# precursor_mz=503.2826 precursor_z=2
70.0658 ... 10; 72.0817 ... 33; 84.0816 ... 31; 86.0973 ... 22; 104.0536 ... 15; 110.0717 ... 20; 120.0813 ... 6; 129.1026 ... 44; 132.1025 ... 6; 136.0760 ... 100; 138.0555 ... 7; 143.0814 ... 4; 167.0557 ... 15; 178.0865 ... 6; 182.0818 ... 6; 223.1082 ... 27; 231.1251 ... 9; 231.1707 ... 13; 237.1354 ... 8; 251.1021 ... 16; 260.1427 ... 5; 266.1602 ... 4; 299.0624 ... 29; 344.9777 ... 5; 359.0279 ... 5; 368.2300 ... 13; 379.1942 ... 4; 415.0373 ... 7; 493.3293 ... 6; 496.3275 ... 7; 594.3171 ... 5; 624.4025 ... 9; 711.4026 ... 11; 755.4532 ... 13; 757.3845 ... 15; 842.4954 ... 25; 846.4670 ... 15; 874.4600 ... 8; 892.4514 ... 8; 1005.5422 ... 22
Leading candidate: YSMKKHVL
Confidence: 0.99
Modified residues: none
Formula: C46H76N12O11S
Mass error: +2.9 ppm
Intensity explained: 66%
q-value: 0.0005
What each peak is: 132.1025 y1, 231.1707 y2, 368.2300 y3, 496.3275 y4, 755.4532 y6, 842.4954 y7, 251.1021 b2, 874.4600 b7, 757.3845 b6-H2O, 379.1942 b6-H2O 2+, 223.1082 a2, 846.4670 a7, 237.1354 internal-HV, 260.1427 internal-MK, 266.1602 internal-KH, 493.3293 internal-KKHV, 72.0817 V immonium, 84.0816 K-NH3 immonium, 86.0973 L/I immonium, 104.0536 M immonium, 110.0717 H immonium, 136.0760 Y immonium

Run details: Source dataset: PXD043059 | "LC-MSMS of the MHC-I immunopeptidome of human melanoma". Organism(s): Homo sapiens. Conditions of this sample: extract: MHC class I immunoprecipitated peptides. No protease digestion was performed before the peptides were measured. Spectrometer: orbitrap.